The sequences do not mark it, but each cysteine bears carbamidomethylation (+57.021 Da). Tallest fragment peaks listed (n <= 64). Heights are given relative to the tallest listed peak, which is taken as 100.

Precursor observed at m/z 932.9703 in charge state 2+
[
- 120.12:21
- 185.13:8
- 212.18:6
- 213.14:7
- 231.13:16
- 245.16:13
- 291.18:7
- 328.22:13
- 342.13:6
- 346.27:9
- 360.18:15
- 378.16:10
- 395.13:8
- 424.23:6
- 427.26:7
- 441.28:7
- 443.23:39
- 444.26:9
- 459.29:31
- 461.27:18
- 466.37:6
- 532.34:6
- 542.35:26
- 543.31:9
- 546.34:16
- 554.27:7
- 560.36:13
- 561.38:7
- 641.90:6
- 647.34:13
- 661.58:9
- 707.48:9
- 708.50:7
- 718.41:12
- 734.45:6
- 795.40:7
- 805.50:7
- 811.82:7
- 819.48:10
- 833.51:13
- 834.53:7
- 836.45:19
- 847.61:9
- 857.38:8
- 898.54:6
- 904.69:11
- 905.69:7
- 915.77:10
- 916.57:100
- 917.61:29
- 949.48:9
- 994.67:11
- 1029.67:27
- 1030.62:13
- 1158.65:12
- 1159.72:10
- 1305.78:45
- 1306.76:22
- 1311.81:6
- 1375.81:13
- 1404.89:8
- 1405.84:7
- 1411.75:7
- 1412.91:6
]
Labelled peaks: 120.12 (imm. F), 185.13 (a2+), 213.14 (b2+), 291.18 (y3+), 342.13 (b3-H2O+), 360.18 (b3+), 441.28 (y5-H2O+), 443.23 (b4-H2O+), 444.26 (b4-H2O+ M+1), 459.29 (y5+), 461.27 (b4+), 532.34 (a5+), 542.35 (b5-H2O+), 543.31 (b5-H2O+ M+1), 546.34 (y6+), 560.36 (b5+), 647.34 (y7+), 707.48 (b6+), 718.41 (y8+), 819.48 (y9+), 836.45 (b7+), 898.54 (y10-H2O+), 916.57 (y10+), 917.61 (y10+ M+1), 949.48 (b8+), 1029.67 (y11+), 1030.62 (y11+ M+1), 1158.65 (y12+), 1159.72 (y12+ M+1), 1305.78 (y13+), 1306.76 (y13+ M+1), 1404.89 (y14+), 1405.84 (y14+ M+1)
Peptide call: DPFTVFELPTATSPASGK (99%)
PTMs: none
Chemical formula: C85H129N19O28
Share of listed intensity explained: 69%
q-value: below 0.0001
Protein: Transmembrane protein (TGME49_253370, S8GTD8)
Location: 1292-1309

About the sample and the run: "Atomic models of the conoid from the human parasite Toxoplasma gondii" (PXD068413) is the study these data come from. Material from Toxoplasma gondii was analysed. Proteins were cut into peptides with trypsin. The mass spectrometer used for acquisition was Orbitrap Eclipse. Expect fragment mass errors of up to 0.5 m/z.